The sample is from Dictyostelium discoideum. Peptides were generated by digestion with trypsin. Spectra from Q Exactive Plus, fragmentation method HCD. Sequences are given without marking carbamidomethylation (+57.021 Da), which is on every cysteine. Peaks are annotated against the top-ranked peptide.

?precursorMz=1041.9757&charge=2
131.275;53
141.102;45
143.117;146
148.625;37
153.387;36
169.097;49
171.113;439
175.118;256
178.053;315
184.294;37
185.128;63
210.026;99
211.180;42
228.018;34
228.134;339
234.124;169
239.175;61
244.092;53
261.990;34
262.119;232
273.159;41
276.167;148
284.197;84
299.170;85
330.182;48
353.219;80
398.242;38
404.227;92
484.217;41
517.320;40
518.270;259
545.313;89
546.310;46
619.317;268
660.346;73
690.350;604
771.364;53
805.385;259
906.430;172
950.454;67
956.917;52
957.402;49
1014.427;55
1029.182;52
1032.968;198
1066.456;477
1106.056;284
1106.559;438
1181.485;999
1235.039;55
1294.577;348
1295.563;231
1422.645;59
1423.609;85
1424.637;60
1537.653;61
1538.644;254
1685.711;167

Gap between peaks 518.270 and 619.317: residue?
The difference is 101.047, which corresponds to threonine (T), residue mass 101.048.

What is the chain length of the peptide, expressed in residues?
18 amino acid residues.

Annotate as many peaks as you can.
ion	m/z
y1	175.118
y2	276.167
y3	404.227
y4	518.270
y5	619.317
y6	690.350
y7	805.385
y8	906.430
y9	1066.456
y10	1181.485
y11	1294.577
y12	1423.609
y13	1538.644
y14	1685.711
y16++	956.917
b2	171.113
b3	284.197
b4	398.242
b5	545.313
b6	660.346
b7-H2O	771.364
a2	143.117
precursor-H2O++	1032.968
int. AL	185.128
int. LN	228.134
int. NF-CO	234.124
int. NF	262.119
int. ALN	299.170

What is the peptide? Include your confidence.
{"VALNFDQ(deam)IDCTDATNQTR": 0.98}